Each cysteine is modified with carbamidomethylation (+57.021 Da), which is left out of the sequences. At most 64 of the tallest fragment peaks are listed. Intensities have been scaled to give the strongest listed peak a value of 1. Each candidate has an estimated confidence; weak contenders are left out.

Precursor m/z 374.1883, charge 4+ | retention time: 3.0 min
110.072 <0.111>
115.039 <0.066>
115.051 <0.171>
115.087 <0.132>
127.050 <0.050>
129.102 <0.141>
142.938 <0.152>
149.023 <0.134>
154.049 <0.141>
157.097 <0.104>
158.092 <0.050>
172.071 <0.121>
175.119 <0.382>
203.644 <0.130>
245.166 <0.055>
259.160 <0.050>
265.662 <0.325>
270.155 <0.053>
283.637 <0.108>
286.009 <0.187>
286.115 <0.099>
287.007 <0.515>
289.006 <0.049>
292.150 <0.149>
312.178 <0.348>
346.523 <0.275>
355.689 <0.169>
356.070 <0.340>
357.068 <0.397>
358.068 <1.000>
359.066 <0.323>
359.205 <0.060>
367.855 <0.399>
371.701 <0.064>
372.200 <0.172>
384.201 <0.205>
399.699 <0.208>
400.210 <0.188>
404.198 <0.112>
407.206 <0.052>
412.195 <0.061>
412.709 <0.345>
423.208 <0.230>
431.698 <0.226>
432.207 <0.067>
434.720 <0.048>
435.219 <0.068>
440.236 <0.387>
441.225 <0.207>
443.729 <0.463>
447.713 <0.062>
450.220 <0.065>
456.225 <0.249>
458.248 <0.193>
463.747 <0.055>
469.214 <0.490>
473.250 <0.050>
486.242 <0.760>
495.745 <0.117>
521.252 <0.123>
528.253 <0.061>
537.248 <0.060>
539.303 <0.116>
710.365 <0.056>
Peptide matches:
1) GSR[Methyl]GNPSGGGNVQHR [0.99]
Modified residues: methylation on R3
Precursor mass error: -0.2 ppm
Matched intensity: 42%
Protein's organism: Homo sapiens
Ions assigned: 175.119 = y1; 312.178 = y2; 440.236 = y3; 539.303 = y4; 270.155 = y4^2; 710.365 = y6; 355.689 = y6^2; 384.201 = y7^2; 412.709 = y8^2; 456.225 = y9^2; 158.092 = b3^2; 372.200 = b4; 486.242 = b5; 292.150 = b6^2; 423.208 = y3-NH3; 404.198 = y8-NH3^2; 447.713 = y9-NH3^2; 495.745 = y10-H2O^2; 127.050 = b2-H2O; 469.214 = b5-NH3; 283.637 = b6-NH3^2; 412.195 = b10-H2O^2; 458.248 = a5; 172.071 = int GGG; 286.115 = int GGGN; 110.072 = H immonium

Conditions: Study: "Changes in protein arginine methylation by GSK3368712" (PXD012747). The sample was sourced from Homo sapiens. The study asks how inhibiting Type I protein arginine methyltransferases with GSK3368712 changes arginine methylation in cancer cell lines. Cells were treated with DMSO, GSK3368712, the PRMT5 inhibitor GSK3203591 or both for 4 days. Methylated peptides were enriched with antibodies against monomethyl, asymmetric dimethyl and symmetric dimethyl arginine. Digestion: trypsin. The spectra were recorded with HCD fragmentation.